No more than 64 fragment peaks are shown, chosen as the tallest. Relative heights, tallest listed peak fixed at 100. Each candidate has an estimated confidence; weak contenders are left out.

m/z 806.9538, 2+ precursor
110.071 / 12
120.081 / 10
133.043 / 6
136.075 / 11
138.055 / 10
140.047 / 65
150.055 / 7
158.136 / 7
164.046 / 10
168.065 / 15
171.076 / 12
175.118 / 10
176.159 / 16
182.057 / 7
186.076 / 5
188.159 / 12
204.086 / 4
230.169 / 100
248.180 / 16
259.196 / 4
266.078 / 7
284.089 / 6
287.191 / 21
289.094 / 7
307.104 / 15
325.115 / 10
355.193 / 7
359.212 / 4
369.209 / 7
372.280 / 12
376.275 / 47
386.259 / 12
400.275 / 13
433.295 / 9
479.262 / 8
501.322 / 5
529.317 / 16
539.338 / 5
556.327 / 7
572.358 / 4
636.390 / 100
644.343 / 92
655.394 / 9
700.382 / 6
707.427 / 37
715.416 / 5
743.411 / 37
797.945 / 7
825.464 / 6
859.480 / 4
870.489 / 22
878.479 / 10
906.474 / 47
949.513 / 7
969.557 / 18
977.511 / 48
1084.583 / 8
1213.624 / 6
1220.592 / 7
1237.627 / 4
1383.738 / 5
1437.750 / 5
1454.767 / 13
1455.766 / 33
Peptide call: (+229.16)-GLEDVYAPYK(+229.16) (secure, 99%)
Chemical formula: C70[13C]8H119N13[15N]2O21
Precursor error: +1.0 ppm
Bonds covered: 9 of 9
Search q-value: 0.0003
Taxon: Nematostella vectensis
Order not fixed by the main ion series: none
Marked peaks:
- 136.08: immonium Y
- 230.17: tag ion
- 259.20: a1
- 287.19: b1
- 372.28: a2
- 376.28: y1
- 400.28: b2
- 501.32: a3
- 529.32: b3
- 539.34: y2
- 636.39: y3
- 644.34: b4
- 707.43: y4
- 715.42: a5
- 743.41: b5
- 797.95: prec-H2O++
- 870.49: y5
- 878.48: a6
- 906.47: b6
- 949.51: a7
- 969.56: y6
- 977.51: b7
- 1084.58: y7
- 1213.62: y8
- 1237.63: b9

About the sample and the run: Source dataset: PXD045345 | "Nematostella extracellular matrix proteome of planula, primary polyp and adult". Source organism: Nematostella vectensis. enzyme=trypsin. Measurements were performed with Q Exactive as the instrument.